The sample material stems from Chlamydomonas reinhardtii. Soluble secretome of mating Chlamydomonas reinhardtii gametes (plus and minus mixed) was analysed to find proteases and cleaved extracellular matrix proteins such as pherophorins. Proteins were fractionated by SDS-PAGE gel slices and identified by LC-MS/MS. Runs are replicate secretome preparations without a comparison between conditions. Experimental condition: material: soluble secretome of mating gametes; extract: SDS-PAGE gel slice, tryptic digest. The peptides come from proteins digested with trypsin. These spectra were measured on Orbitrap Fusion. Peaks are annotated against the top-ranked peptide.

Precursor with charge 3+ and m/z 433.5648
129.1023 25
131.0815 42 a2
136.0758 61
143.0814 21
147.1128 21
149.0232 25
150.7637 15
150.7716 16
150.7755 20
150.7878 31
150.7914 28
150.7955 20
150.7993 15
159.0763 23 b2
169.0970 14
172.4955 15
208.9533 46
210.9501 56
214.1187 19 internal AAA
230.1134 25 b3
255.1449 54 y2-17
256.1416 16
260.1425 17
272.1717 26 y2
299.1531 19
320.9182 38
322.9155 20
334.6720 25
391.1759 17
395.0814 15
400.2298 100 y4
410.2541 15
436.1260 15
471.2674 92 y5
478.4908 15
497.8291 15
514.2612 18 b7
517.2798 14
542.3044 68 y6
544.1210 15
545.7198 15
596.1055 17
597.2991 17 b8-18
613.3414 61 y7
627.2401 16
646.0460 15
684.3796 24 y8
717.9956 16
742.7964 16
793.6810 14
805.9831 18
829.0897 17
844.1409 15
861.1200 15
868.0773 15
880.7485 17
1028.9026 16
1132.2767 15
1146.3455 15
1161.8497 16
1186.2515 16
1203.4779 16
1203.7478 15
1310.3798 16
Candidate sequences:
* SAAAAAATAAAAGAPR, probability 99%
Modified residues: none
Elemental formula: C53H91N19O19
Mass error: -1.0 ppm
Share of listed intensity explained: 36%
Cleavages seen: 9 of 15
Taxon: Chlamydomonas reinhardtii
Order taken from the database: S1-A2, G13-A14, P15-R16